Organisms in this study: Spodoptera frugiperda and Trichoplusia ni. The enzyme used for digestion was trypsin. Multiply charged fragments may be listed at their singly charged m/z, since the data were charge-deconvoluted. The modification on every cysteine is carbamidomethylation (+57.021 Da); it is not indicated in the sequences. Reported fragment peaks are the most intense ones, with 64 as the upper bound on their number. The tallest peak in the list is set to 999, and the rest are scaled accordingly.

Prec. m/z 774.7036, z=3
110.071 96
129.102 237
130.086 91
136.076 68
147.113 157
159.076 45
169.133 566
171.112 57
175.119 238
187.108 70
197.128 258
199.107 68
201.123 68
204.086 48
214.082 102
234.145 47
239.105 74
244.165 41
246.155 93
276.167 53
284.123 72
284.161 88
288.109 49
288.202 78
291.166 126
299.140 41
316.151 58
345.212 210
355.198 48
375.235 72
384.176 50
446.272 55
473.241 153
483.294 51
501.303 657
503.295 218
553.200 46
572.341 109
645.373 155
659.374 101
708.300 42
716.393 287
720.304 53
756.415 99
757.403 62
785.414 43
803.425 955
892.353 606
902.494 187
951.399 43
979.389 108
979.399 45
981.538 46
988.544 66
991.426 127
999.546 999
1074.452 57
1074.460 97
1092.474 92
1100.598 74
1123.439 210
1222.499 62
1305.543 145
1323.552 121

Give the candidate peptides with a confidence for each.
1. GSSPGGQHNEGDVTPVSGSAPLGSK (99%)

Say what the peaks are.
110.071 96 immonium H
129.102 237 y1-H2O
130.086 91 y1-NH3
136.076 68 ?
147.113 157 y1
159.076 45 int SA
169.133 566 int PV-CO
171.112 57 int LG
175.119 238 ?
187.108 70 int VS
197.128 258 int PV
199.107 68 int TP
201.123 68 int VT
204.086 48 ?
214.082 102 b3-H2O
234.145 47 y2
239.105 74 ?
244.165 41 ?
246.155 93 ?
276.167 53 ?
284.123 72 ?
284.161 88 int PVS
288.109 49 ?
288.202 78 ?
291.166 126 y3
299.140 41 ?
316.151 58 int DVT
345.212 210 ?
355.198 48 int PLGS
375.235 72 ?
384.176 50 ?
446.272 55 ?
473.241 153 ?
483.294 51 y5-H2O
501.303 657 y5
503.295 218 ?
553.200 46 ?
572.341 109 y6
645.373 155 ?
659.374 101 y7
708.300 42 b8
716.393 287 y8
720.304 53 ?
756.415 99 ?
757.403 62 ?
785.414 43 y9-H2O
803.425 955 y9
892.353 606 ?
902.494 187 y10
951.399 43 b10
979.389 108 ?
979.399 45 ?
981.538 46 y11-H2O
988.544 66 ?
991.426 127 ?
999.546 999 y11
1074.452 57 ?
1074.460 97 ?
1092.474 92 ?
1100.598 74 y12
1123.439 210 b12
1222.499 62 b13
1305.543 145 b14-H2O
1323.552 121 b14

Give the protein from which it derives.
protein-serine/threonine phosphatase (LOC118281849, A0A9R0DL09, Spodoptera frugiperda), residues 25 to 49; number of other genes with the same peptide: 1.

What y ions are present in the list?
y1, y2, y3, y5, y6, y7, y8, y9, y10, y11 and y12.

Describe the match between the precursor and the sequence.
The mass error is +0.3 ppm, as the calculated m/z is 774.7034.